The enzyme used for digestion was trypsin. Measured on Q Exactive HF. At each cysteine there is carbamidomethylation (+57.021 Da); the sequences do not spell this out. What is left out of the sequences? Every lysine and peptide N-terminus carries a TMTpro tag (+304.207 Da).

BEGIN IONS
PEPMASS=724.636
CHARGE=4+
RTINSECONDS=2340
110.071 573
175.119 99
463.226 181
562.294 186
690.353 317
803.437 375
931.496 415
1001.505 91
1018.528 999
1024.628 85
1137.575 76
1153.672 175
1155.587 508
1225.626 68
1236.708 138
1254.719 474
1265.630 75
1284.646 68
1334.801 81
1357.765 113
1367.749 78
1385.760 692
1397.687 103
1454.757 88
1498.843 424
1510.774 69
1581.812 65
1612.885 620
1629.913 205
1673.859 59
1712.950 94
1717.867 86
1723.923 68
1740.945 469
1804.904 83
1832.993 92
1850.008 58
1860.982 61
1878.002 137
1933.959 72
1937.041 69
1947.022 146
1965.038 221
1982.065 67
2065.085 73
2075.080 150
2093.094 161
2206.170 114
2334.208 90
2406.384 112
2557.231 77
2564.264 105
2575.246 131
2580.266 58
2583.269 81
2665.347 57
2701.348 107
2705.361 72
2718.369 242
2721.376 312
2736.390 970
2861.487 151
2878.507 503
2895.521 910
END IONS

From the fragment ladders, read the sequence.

The precursor at m/z 724.636 with charge 4+ has a neutral mass of 2894.515 Da.

In the y series, reading runs from the C-terminus and begins at water plus a proton (19.018):
y1 175.119: +156.101 = R
y(n) 463.226: +288.107 = possibly C(+57.02) + Q (order not shown)
y(n) 562.294: +99.068 = V
y(n) 690.353: +128.059 = Q
y(n) 803.437: +113.084 = L/I
y(n) 931.496: +128.059 = Q
y(n) 1018.528: +87.032 = S
y(n) 1155.587: +137.059 = H
y(n) 1397.687: +242.100 = possibly N + Q (order not shown)
y(n) 1510.774: +113.087 = L/I
Remainder from the last y ion to MH+: 1384.75 = a stretch that the mass alone does not identify

From a start of one proton (1.007), the b ions read from the N-terminal end:
b(n) 1024.628: +1023.621 = a stretch that the mass alone does not identify
b(n) 1153.672: +129.044 = E
b(n) 1254.719: +101.047 = T
b(n) 1385.760: +131.041 = M
b(n) 1498.843: +113.083 = L/I
b(n) 1612.885: +114.042 = N
b(n) 1740.945: +128.060 = Q
b(n) 1878.002: +137.057 = H
b(n) 1965.038: +87.036 = S
b(n) 2093.094: +128.056 = Q
b(n) 2206.170: +113.076 = L/I

So far the sequence reads {1023.621}ETMLNQHSQLQV{288.107}R, with masses in place of the unread parts. Each L may be isoleucine.

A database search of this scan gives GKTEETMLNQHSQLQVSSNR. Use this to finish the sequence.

1023.621 Da is [TMTpro]-GK[TMTpro]TE, whose residues add up to 1023.621.
288.107 Da is SSN, whose residues add up to 288.107.
Calculated mass 2894.517 Da; observed 2894.515 Da.

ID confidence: 0.99
Peak assignments:
| m/z | ion |
|---|---|
| 175.119 | y1 |
| 463.226 | y4 |
| 562.294 | y5 |
| 690.353 | y6 |
| 803.437 | y7 |
| 931.496 | y8 |
| 1018.528 | y9 |
| 1155.587 | y10 |
| 1397.687 | y12 |
| 1510.774 | y13 |
| 1024.628 | b4 |
| 1153.672 | b5 |
| 1254.719 | b6 |
| 1385.760 | b7 |
| 1498.843 | b8 |
| 1612.885 | b9 |
| 1740.945 | b10 |
| 1878.002 | b11 |
| 1965.038 | b12 |
| 2093.094 | b13 |
| 2206.170 | b14 |
| 1001.505 | y9-17 |
| 1137.575 | y10-18 |
| 1265.630 | y11-18 |
| 1236.708 | b6-18 |
| 1367.749 | b7-18 |
| 1723.923 | b10-17 |
| 1860.982 | b11-17 |
| 1947.022 | b12-18 |
| 2075.080 | b13-18 |
| 1357.765 | a7 |
| 1712.950 | a10 |
| 1850.008 | a11 |
| 1937.041 | a12 |
| 2895.521 | prec |
| 110.071 | immonium H |